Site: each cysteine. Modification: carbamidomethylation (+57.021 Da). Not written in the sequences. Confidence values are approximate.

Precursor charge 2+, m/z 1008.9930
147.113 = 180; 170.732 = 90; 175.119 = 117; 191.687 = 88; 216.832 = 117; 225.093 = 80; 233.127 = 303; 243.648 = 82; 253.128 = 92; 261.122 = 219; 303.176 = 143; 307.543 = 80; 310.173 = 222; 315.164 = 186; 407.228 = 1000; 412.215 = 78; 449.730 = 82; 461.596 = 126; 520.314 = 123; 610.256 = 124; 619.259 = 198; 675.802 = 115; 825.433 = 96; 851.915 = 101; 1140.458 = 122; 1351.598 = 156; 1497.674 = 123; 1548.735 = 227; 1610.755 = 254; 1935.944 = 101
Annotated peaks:
407.228 y3
233.127 int. PY-CO
1610.755 b15
1548.735 y13
310.173 y2
261.122 int. PY
619.259 b12^2
315.164 b3
147.113 y1
610.256 b12-H2O^2
520.314 y4
1497.674 b14
1140.458 b11
675.802 b13^2
851.915 y15^2
412.215 b4
Best candidate: KGEPGPPDCDSPLFLPYK, 99%
Modified residues: only the fixed ones
Molecular formula: C92H137N21O28S
Theoretical neutral mass: 2015.9663 Da
Error: +2.6 ppm
Intensity explained: 71%
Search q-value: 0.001
Protein match: Ribosome-binding protein 1 (Rrbp1, F1M853)
Protein positions: 684-701
Organism: Rattus norvegicus
Residues whose order the peaks leave open: K1-E3, P6-S11

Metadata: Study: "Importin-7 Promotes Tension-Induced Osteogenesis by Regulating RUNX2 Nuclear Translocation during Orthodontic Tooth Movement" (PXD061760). Sample source (organism): Rattus norvegicus. Recorded for this sample: material: bone marrow mesenchymal stem cells (lysate); pull-down: anti-IPO7 antibody; extract: immunoprecipitate. For digestion, trypsin was used. Instrument of acquisition: Q Exactive. Peaks come from MaxQuant's processed lists, in which most multiply charged fragments are given as 1+.